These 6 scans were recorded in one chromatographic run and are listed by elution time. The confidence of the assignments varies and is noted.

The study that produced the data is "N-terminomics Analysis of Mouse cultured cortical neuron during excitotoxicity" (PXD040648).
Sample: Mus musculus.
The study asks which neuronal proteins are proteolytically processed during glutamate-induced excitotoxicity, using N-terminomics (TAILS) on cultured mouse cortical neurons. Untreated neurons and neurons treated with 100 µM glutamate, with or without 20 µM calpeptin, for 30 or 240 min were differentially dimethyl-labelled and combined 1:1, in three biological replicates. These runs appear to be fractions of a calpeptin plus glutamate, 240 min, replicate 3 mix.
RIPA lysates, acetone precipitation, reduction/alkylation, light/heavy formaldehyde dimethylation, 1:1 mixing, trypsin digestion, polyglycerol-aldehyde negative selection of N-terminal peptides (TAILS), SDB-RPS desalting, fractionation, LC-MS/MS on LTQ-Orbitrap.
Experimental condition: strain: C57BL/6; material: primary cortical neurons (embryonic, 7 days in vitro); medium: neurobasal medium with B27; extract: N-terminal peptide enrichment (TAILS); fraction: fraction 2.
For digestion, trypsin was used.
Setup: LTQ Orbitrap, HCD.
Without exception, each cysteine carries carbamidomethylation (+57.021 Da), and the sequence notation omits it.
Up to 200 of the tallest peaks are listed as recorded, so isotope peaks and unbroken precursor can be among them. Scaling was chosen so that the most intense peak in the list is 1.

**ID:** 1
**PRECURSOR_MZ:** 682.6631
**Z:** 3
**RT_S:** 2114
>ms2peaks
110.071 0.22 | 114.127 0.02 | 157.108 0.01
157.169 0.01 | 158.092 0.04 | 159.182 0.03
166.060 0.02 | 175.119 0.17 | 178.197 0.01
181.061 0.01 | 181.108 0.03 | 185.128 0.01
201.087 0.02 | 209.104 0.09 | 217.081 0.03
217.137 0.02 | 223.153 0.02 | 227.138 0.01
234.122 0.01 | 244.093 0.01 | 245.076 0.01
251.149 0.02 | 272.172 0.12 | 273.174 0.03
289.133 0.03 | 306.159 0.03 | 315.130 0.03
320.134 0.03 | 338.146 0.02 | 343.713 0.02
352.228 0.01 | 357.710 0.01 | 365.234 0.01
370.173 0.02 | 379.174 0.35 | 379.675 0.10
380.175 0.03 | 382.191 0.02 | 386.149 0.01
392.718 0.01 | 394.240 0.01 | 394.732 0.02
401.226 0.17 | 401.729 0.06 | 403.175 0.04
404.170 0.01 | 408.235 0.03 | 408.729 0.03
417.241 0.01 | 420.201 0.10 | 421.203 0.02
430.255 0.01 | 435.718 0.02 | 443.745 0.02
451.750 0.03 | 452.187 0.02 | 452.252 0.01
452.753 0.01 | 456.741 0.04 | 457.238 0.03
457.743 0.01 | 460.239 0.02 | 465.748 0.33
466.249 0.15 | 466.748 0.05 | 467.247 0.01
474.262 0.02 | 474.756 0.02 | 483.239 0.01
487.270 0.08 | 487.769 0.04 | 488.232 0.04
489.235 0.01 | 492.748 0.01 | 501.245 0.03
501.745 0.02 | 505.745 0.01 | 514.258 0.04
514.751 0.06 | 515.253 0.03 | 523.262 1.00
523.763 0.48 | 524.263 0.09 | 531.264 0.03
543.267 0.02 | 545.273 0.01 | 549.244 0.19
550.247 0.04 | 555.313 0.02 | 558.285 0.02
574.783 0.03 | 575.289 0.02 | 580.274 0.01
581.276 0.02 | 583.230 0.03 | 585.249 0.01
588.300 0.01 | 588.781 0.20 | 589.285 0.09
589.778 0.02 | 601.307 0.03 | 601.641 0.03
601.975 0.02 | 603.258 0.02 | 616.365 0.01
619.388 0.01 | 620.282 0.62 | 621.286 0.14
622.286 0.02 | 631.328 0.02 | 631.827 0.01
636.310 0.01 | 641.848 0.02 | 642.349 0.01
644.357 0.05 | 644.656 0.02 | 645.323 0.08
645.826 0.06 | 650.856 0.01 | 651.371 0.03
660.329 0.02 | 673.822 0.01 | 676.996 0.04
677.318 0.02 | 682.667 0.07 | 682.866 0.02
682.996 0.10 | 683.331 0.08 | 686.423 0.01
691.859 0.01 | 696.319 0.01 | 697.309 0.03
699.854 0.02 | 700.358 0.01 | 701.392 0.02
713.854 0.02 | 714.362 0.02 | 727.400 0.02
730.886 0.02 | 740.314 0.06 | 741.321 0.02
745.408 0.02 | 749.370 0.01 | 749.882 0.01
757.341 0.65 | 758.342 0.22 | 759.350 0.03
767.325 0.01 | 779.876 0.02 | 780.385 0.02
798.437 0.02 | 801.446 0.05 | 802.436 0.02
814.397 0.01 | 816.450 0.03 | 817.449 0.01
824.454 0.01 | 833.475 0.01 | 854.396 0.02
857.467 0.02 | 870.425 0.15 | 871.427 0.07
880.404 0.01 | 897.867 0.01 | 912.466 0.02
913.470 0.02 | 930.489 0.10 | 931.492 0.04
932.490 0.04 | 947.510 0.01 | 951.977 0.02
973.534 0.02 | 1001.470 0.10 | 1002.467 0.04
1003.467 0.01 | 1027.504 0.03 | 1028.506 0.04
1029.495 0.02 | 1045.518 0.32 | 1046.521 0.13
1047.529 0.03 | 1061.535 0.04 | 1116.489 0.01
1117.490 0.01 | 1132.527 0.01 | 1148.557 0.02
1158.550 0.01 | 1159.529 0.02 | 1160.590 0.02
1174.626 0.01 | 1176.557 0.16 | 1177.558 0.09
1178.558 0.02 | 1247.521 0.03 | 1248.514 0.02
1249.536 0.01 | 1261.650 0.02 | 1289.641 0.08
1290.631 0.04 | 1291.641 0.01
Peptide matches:
1. DESK[Dimethyl]K[Dimethyl]TANDMIHAENMR, 0.85
Theoretical neutral mass: 2044.9670 Da
Source protein: Moesin (Msn, P26041)
Observed mass: 2044.967 Da
Fragment matches: immonium H = 110.071, y(1)-18 = 157.108, y(1)-17 = 158.092, y(1) = 175.119, internal-HA-28 = 181.108, internal-AE = 201.087, internal-HA = 209.104, a(2) = 217.081, internal-IH-28 = 223.153, internal-EN = 244.093, b(2) = 245.076, internal-IH = 251.149, y(2)-17 = 289.133, y(2) = 306.159, internal-AEN = 315.130, internal-HAE-18 = 320.134, internal-HAE = 338.146, y(6)-18^2 = 370.173, y(6)^2 = 379.174, y(6)^2 iso1 = 379.675, y(6)^2 iso2 = 380.175, internal-MIH = 382.191, y(3)-17 = 403.175, b(7)^2 = 408.729, y(3) = 420.201, y(3) iso1 = 421.203, y(7)^2 = 435.718, internal-HAEN = 452.187, b(8)-18^2 = 456.741, b(8)-18^2 iso1 = 457.238, b(8)-18^2 iso2 = 457.743, a(4) = 460.239, b(8)^2 = 465.748, b(8)^2 iso1 = 466.249, b(8)^2 iso2 = 466.748, b(8)^2 iso3 = 467.247, b(4) = 488.232, b(4) iso1 = 489.235, b(9)-18^2 = 514.258, b(9)-17^2 = 514.751, b(9)-17^2 iso1 = 515.253, b(9)^2 = 523.262, b(9)^2 iso1 = 523.763, b(9)^2 iso2 = 524.263, y(4) = 549.244, y(4) iso1 = 550.247, b(10)-17^2 = 580.274, b(10)^2 = 588.781, b(10)^2 iso1 = 589.285, y(15)^3 = 601.307, y(15)^3 iso1 = 601.641, y(15)^3 iso2 = 601.975, y(5)-17 = 603.258, a(5) = 616.365, y(5) = 620.282, y(5) iso1 = 621.286, y(5) iso2 = 622.286, b(5) = 644.357, b(11)^2 = 645.323, b(11)^2 iso1 = 645.826, precursor^3 = 682.667, precursor^3 iso1 = 682.996, precursor^3 iso2 = 683.331, b(12)^2 = 713.854, b(12)^2 iso1 = 714.362, b(6)-18 = 727.400, y(6)-17 = 740.314, y(6)-17 iso1 = 741.321, b(6) = 745.408, b(13)^2 = 749.370, y(6) = 757.341, y(6) iso1 = 758.342, y(6) iso2 = 759.350, y(13)^2 = 779.876, b(7)-18 = 798.437, b(7) = 816.450, b(7) iso1 = 817.449, y(7) = 870.425, y(7) iso1 = 871.427, b(8) = 930.489, b(8) iso1 = 931.492, b(8) iso2 = 932.490, y(8) = 1001.470, y(8) iso1 = 1002.467, y(8) iso2 = 1003.467, b(9)-18 = 1027.504, b(9)-18 iso1 = 1028.506, b(9) = 1045.518, b(9) iso1 = 1046.521, b(9) iso2 = 1047.529, y(9) = 1116.489, y(9) iso1 = 1117.490, a(10) = 1148.557, b(10)-18 = 1158.550, b(10)-17 = 1159.529, b(10) = 1176.557, b(10) iso1 = 1177.558, b(10) iso2 = 1178.558, a(11) = 1261.650, b(11) = 1289.641

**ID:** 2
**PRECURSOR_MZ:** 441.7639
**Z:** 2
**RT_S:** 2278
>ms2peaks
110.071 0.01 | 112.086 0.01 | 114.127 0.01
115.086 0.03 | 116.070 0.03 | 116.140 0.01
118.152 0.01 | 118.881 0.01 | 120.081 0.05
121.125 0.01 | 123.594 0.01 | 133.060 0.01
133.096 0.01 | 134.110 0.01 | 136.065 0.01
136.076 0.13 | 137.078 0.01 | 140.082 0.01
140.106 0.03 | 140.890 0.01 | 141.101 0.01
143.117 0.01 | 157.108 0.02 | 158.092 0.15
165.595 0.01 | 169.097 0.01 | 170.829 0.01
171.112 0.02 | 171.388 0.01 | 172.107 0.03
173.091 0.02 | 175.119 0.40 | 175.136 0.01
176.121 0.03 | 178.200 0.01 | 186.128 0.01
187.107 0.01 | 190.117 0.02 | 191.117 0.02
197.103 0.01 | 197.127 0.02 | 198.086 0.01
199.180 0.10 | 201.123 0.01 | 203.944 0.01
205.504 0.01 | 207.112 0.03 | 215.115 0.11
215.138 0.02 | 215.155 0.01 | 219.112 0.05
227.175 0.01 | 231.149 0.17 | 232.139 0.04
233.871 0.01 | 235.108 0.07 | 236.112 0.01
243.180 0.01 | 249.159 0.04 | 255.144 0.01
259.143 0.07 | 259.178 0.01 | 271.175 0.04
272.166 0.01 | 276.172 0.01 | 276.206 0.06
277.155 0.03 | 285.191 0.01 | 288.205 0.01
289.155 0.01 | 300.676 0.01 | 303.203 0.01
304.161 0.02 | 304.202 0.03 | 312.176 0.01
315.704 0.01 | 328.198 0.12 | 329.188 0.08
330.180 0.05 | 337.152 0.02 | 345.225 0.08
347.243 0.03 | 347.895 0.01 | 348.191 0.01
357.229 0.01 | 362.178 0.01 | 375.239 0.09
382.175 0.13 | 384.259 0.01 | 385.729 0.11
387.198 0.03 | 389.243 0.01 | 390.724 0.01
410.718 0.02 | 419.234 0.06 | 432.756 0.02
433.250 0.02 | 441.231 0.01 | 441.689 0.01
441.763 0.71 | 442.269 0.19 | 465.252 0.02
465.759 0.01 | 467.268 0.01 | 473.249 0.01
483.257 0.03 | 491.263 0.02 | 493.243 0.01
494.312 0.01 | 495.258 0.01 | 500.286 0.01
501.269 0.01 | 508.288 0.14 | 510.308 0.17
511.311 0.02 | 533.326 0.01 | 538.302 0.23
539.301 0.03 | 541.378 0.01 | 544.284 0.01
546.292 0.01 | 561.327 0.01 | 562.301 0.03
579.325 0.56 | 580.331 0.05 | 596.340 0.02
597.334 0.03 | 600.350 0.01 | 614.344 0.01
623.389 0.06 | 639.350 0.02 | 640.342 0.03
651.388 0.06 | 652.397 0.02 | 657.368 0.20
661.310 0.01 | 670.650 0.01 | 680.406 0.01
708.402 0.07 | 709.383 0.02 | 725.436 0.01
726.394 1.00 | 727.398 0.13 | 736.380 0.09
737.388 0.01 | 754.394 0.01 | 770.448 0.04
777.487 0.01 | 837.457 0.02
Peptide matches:
1. [Dimethyl]-KFAYLGR, 0.65
2. K[Dimethyl]FAYLGR, 0.25
The fragments leave the site open.
Observed mass: 881.513 Da
Fragment matches under the best match: immonium R-17 = 112.086, immonium F = 120.081, immonium Y = 136.076, immonium Y iso1 = 137.078, internal-LG-28 = 143.117, y(1)-18 = 157.108, y(1)-17 = 158.092, internal-LG = 171.112, y(1) = 175.119, y(1) iso1 = 176.121, internal-FA-28 = 191.117, internal-AY-28 = 207.112, y(2)-17 = 215.115, internal-FA = 219.112, y(2) = 232.139, internal-AY = 235.108, internal-AY iso1 = 236.112, internal-YL-28 = 249.159, a(2) = 276.206, internal-YL = 277.155, b(2) = 304.202, y(3)-17 = 328.198, y(3) = 345.225, a(3) = 347.243, internal-AYL = 348.191, b(3)-18 = 357.229, b(3) = 375.239, internal-FAY = 382.175, precursor-18^2 = 432.756, precursor-17^2 = 433.250, precursor^2 = 441.763, precursor^2 iso1 = 442.269, y(4)-17 = 491.263, internal-FAYL = 495.258, y(4) = 508.288, a(4) = 510.308, a(4) iso1 = 511.311, b(4) = 538.302, b(4) iso1 = 539.301, y(5)-17 = 562.301, y(5) = 579.325, y(5) iso1 = 580.331, a(5) = 623.389, b(5) = 651.388, b(5) iso1 = 652.397, b(6) = 708.402, y(6) = 726.394, y(6) iso1 = 727.398

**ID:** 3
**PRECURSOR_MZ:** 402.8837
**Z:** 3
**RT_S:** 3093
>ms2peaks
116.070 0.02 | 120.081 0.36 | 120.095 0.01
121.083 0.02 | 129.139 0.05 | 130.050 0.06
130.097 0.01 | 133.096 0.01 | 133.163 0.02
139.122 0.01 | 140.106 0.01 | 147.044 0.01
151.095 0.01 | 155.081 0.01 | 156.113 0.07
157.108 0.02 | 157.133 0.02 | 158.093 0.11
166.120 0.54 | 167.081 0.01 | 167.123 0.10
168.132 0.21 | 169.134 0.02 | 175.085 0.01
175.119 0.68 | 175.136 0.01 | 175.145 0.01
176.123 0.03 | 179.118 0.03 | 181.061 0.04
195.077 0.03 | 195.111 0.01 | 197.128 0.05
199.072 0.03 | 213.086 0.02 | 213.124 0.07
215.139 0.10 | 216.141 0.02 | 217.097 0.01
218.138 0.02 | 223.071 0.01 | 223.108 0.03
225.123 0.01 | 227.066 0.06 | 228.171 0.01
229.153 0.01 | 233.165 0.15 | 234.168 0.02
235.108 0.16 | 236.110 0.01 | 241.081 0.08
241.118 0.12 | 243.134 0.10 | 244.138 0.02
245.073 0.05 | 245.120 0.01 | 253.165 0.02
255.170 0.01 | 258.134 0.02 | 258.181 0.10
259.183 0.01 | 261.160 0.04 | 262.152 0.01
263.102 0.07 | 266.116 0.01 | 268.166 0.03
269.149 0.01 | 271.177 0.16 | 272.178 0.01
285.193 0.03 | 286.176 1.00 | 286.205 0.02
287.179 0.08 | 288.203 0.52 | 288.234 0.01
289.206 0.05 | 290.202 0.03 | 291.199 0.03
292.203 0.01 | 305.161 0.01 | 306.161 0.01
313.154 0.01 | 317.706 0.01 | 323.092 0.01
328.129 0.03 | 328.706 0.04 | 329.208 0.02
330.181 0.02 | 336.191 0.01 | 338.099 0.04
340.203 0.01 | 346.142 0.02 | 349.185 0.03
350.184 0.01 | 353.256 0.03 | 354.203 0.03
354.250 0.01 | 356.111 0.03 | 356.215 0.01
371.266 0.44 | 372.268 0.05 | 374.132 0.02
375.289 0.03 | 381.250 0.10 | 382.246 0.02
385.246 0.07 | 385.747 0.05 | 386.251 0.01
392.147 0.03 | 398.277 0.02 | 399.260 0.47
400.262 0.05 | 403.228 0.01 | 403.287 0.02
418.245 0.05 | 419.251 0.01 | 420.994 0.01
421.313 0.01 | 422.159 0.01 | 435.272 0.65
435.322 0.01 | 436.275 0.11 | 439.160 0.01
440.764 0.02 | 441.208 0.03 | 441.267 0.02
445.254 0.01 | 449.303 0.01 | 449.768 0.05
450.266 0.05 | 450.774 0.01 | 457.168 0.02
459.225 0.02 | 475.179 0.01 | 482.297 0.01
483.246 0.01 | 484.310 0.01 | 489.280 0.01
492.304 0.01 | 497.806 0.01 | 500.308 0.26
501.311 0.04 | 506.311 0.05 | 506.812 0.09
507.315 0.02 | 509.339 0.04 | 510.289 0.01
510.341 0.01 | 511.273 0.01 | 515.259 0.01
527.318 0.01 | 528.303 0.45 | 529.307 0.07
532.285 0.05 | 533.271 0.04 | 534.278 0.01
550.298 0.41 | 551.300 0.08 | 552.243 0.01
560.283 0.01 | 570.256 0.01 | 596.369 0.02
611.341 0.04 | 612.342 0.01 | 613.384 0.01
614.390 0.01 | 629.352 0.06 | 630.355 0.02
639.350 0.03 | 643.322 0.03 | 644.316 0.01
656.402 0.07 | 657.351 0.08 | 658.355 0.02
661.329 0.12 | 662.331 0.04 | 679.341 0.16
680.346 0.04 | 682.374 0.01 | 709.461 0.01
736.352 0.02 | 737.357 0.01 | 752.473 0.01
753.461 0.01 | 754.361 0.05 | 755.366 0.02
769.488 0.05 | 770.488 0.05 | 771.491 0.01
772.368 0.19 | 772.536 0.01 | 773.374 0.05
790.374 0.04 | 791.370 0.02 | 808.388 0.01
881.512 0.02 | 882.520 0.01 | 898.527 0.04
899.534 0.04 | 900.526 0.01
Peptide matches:
1. K[Dimethyl]ELEEDFIR, 0.90
Theoretical neutral mass: 1205.6292 Da
Source protein: Coactosin-like protein (Cotl1, Q9CQI6)
Observed mass: 1205.629 Da
Fragment matches: immonium F = 120.081, immonium F iso1 = 121.083, a(1) = 129.139, y(1)-18 = 157.108, y(1)-17 = 158.093, y(1) = 175.119, y(1) iso1 = 176.123, internal-EL-28 = 215.139, internal-EL-28 iso1 = 216.141, y(3)^2 = 218.138, internal-EL-18 = 225.123, internal-FI-28 = 233.165, internal-FI-28 iso1 = 234.168, internal-DF-28 = 235.108, internal-DF-28 iso1 = 236.110, internal-EL = 243.134, internal-EL iso1 = 244.138, a(2) = 258.181, a(2) iso1 = 259.183, internal-FI = 261.160, internal-DF = 263.102, b(2)-18 = 268.166, b(2)-17 = 269.149, y(2)-17 = 271.177, y(2)-17 iso1 = 272.178, b(2) = 286.176, b(2) iso1 = 287.179, y(2) = 288.203, y(2) iso1 = 289.206, a(3) = 371.266, a(3) iso1 = 372.268, b(3)-18 = 381.250, internal-EDF = 392.147, b(3) = 399.260, b(3) iso1 = 400.262, y(3)-17 = 418.245, y(3)-17 iso1 = 419.251, y(3) = 435.272, y(3) iso1 = 436.275, a(4) = 500.308, a(4) iso1 = 501.311, b(4)-18 = 510.289, b(4)-17 = 511.273, b(4) = 528.303, b(4) iso1 = 529.307, y(4)-18 = 532.285, y(4)-17 = 533.271, y(4)-17 iso1 = 534.278, y(4) = 550.298, y(4) iso1 = 551.300, a(5) = 629.352, a(5) iso1 = 630.355, b(5) = 657.351, b(5) iso1 = 658.355, y(5)-18 = 661.329, y(5)-18 iso1 = 662.331, y(5) = 679.341, y(5) iso1 = 680.346, b(6)-18 = 754.361, b(6)-18 iso1 = 755.366, b(6) = 772.368, b(6) iso1 = 773.374, y(6)-18 = 790.374, y(6)-18 iso1 = 791.370, y(6) = 808.388

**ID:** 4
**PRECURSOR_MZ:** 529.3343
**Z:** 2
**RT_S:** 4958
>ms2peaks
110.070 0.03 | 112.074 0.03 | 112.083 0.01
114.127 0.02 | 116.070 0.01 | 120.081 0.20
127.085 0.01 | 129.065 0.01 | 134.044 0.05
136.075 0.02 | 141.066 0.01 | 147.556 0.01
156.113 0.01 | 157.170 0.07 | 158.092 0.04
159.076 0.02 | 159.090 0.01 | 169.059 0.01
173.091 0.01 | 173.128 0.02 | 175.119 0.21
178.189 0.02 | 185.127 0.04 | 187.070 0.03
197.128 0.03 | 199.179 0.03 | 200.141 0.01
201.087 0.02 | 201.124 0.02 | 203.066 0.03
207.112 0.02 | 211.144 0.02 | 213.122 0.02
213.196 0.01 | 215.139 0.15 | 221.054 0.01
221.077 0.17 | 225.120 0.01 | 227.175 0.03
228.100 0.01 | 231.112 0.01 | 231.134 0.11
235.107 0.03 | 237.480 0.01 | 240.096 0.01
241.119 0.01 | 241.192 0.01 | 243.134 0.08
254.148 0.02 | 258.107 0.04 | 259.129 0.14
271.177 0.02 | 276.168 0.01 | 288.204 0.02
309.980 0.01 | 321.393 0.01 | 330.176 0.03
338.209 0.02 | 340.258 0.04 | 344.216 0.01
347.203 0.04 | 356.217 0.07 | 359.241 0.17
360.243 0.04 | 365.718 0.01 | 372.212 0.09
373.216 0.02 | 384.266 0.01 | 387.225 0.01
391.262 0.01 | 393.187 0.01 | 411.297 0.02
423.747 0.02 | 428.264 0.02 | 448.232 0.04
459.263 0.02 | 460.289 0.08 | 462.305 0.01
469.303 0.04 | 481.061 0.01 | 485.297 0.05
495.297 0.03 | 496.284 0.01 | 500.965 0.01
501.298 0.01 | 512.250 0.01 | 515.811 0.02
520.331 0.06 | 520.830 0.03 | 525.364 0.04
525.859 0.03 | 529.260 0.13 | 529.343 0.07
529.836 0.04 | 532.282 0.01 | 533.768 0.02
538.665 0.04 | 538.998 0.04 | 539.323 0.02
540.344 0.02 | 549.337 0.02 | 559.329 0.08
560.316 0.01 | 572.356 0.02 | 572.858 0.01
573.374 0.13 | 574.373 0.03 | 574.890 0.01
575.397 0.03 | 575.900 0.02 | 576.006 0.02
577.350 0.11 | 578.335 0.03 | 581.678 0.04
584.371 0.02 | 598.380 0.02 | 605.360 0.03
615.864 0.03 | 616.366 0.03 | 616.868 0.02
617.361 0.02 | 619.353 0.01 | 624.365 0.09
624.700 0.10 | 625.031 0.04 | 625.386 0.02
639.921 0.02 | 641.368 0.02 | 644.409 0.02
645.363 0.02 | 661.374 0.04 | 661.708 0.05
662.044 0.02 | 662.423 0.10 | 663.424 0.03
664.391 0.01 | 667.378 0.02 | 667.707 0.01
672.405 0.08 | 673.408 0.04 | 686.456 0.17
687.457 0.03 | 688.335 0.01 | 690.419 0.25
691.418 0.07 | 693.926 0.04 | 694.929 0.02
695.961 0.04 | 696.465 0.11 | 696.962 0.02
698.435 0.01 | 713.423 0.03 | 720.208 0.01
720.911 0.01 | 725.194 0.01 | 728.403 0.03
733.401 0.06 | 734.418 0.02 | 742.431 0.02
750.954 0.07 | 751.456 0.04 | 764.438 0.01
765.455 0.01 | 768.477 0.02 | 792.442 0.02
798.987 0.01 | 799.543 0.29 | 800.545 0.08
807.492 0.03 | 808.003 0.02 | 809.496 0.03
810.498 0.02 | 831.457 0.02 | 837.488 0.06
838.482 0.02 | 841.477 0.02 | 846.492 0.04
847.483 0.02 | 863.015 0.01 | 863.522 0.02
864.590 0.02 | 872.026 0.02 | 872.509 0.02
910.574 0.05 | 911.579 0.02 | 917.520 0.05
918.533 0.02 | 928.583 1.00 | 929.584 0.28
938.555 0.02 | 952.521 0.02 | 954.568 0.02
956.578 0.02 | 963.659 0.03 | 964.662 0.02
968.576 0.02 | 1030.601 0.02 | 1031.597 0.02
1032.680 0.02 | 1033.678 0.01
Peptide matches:
1. [Dimethyl]-TEIIILATR, 0.90
Theoretical neutral mass: 1056.6543 Da
Source protein: Small ribosomal subunit protein uS3 (Rps3, P62908)
Observed mass: 1056.654 Da
Fragment matches: y(1)-17 = 158.092, y(1) = 175.119, a(2) = 231.134, b(2)-18 = 241.119, b(2) = 259.129, y(2) = 276.168, y(3)-17 = 330.176, internal-EII-18 = 338.209, internal-III = 340.258, a(3) = 344.216, y(3) = 347.203, internal-EII = 356.217, b(3) = 372.212, b(3) iso1 = 373.216, y(7)-18^2 = 391.262, internal-IILA = 411.297, y(4) = 460.289, internal-EIII = 469.303, b(4) = 485.297, precursor-18^2 = 520.331, precursor-18^2 iso1 = 520.830, y(5) = 573.374, y(5) iso1 = 574.373, b(5) = 598.380, y(6) = 686.456, y(6) iso1 = 687.457, y(7) = 799.543, y(7) iso1 = 800.545, y(8)-18 = 910.574, y(8)-18 iso1 = 911.579, y(8) = 928.583, y(8) iso1 = 929.584

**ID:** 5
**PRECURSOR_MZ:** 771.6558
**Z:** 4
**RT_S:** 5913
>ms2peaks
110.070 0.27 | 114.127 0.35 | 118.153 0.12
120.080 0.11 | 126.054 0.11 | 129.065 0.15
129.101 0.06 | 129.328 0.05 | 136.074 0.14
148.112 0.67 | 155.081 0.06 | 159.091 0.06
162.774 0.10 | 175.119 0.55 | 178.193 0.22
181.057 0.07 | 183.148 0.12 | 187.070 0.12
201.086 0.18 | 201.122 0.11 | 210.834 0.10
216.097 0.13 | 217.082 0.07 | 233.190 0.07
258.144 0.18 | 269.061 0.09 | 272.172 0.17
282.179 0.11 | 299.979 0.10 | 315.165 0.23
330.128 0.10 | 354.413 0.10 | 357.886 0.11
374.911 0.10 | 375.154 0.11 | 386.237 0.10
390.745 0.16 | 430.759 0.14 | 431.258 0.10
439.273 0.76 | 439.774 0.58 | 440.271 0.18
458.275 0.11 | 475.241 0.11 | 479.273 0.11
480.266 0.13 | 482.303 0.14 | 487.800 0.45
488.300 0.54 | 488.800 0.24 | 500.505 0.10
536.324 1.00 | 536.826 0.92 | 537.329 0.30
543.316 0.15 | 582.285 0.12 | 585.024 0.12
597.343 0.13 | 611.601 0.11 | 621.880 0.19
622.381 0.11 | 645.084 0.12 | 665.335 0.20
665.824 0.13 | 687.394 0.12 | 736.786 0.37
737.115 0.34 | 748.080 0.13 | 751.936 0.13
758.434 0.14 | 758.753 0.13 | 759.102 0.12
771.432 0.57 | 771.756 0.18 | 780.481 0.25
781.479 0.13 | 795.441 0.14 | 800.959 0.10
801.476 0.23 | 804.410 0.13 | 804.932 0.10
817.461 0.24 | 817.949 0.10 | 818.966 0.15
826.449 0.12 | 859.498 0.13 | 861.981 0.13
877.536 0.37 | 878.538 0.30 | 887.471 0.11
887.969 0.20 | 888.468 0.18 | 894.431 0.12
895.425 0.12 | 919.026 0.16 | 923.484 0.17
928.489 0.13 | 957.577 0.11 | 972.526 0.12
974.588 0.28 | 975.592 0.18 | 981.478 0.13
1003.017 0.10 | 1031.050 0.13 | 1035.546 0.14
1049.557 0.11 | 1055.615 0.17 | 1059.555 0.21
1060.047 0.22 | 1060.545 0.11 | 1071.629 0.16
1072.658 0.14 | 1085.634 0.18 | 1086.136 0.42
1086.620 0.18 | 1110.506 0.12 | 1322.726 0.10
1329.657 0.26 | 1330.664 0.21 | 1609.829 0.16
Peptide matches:
1. SGLGVGEPGPLGGSAAGESQMGLPPPPAALRPR as its M+3 isotope, 0.60
2. SGLGVGEPGPLGGSAAGESQ[Deamidated]MGLPPPPAALRPR as its M+2 isotope, 0.25
A deamidated peptide is hard to tell from a heavier isotope of the unmodified one.
Source protein: PDZ domain-containing protein GIPC1 (Gipc1, Q9Z0G0)
Observed mass: 3082.594 Da (M+3 peak)
Fragment matches under the best match: y(1) = 175.119, internal-GSA = 216.097, b(3) = 258.144, y(2) = 272.172, b(4) = 315.165, y(10)^3 = 357.886, y(7)^2 = 390.745, y(8)-17^2 = 430.759, y(8)-17^2 iso1 = 431.258, y(8)^2 = 439.273, y(8)^2 iso1 = 439.774, y(8)^2 iso2 = 440.271, y(9)^2 = 487.800, y(9)^2 iso1 = 488.300, y(9)^2 iso2 = 488.800, y(10)^2 = 536.324, y(10)^2 iso1 = 536.826, y(10)^2 iso2 = 537.329, b(7)-18 = 582.285, y(7) = 780.481, y(7) iso1 = 781.479, y(8) = 877.536, y(8) iso1 = 878.538, y(17)^2 = 887.471, y(17)^2 iso1 = 887.969, y(17)^2 iso2 = 888.468, y(9) = 974.588, y(9) iso1 = 975.592, y(10) = 1071.629

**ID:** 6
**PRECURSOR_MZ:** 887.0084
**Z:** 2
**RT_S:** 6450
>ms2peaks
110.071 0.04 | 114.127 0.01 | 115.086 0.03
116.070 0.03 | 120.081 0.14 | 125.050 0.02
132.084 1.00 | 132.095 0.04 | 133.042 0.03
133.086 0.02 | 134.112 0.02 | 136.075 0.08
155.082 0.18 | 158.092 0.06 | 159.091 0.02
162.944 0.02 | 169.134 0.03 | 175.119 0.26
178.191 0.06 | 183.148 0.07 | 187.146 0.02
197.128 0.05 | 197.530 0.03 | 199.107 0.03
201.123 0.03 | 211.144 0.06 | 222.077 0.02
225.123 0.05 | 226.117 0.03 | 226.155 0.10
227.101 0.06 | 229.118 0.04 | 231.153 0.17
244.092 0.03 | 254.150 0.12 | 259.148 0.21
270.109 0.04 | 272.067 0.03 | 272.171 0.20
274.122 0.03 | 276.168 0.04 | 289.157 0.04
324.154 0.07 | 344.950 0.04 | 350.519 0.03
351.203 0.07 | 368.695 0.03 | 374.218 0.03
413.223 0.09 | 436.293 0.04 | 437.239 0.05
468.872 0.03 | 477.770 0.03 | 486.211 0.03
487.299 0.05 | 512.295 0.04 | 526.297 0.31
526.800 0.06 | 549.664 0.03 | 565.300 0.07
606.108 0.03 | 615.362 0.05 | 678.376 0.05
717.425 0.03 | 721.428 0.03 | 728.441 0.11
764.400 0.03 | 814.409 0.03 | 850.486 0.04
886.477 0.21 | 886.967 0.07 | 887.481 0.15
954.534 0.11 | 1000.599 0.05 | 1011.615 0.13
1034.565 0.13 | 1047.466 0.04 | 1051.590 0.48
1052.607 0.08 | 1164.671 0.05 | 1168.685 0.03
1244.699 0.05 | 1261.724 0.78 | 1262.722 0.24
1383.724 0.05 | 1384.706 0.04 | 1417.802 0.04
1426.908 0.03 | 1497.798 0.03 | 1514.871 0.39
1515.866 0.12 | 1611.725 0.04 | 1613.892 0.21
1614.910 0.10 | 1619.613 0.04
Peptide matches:
1. [Dimethyl]-MVPGVPLPPEIQLAQR, 0.90
Theoretical neutral mass: 1772.0019 Da
Source protein: Ribosomal RNA processing protein 1 homolog A (Rrp1, P56183)
Observed mass: 1772.002 Da
Fragment matches: a(1) = 132.084, a(1) iso1 = 133.086, internal-PG = 155.082, y(1)-17 = 158.092, internal-VP-28 = 169.134, y(1) = 175.119, internal-PL-28 = 183.148, internal-VP = 197.128, internal-PE-28 = 199.107, internal-PL = 211.144, internal-PE = 227.101, a(2) = 231.153, internal-VPG = 254.150, b(2) = 259.148, internal-PPE = 324.154, internal-PGVP = 351.203, y(3) = 374.218, b(4) = 413.223, internal-LPPE = 437.239, y(8)^2 = 477.770, y(4) = 487.299, b(5) = 512.295, y(9)^2 = 526.297, y(9)^2 iso1 = 526.800, internal-PPEIQ = 565.300, y(5) = 615.362, y(6) = 728.441, y(8) = 954.534, y(9)-17 = 1034.565, y(9) = 1051.590, y(10) = 1164.671, y(11)-17 = 1244.699, y(11) = 1261.724, y(11) iso1 = 1262.722, y(13) = 1417.802, y(14) = 1514.871, y(14) iso1 = 1515.866